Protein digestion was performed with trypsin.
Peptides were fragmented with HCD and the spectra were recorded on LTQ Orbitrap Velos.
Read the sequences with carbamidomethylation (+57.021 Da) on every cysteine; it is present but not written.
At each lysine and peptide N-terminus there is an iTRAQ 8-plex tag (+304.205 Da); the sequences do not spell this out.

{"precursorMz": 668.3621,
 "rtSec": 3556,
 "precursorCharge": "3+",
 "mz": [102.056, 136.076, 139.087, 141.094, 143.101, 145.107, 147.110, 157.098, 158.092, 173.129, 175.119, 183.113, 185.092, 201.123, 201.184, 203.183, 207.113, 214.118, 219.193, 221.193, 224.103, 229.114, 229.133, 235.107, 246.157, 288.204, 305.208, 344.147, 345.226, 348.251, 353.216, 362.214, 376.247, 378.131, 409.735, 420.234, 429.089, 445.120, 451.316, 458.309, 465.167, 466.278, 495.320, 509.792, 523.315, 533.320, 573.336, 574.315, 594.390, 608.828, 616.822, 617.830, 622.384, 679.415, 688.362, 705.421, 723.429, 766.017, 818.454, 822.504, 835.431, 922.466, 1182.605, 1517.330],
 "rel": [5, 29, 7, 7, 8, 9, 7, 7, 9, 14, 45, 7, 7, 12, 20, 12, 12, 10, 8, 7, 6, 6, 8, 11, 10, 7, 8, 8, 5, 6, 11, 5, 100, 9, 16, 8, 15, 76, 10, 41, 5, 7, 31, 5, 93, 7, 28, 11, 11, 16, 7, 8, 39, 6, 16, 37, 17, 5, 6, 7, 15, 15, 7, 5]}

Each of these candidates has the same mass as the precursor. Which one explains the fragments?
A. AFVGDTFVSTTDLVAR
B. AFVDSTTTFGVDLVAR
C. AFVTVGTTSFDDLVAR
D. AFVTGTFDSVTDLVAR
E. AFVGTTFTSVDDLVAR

C, sequence AFVTVGTTSFDDLVAR. Matches (b and y ions) = 9 for A, 8 for B, 13 for C, 9 for D and 10 for E.

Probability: 99%
Peak assignments: 157.098 = VG internal, 158.092 = y1-NH3, 173.129 = VT-CO internal, 175.119 = y1, 183.113 = VT-H2O internal, 201.123 = VT internal, 207.113 = SF-CO internal, 229.114 = DL internal, 229.133 = y2-NH3, 235.107 = SF internal, 246.157 = y2, 305.208 = whole tag, 344.147 = DDL internal, 345.226 = y3, 348.251 = a1, 376.247 = b1, 378.131 = FDD internal, 458.309 = y4, 465.167 = SFDD internal, 495.320 = a2, 523.315 = b2, 573.336 = y5, 594.390 = a3, 622.384 = b3, 688.362 = y6, 705.421 = b4-H2O, 723.429 = b4, 822.504 = b5, 835.431 = y7, 922.466 = y8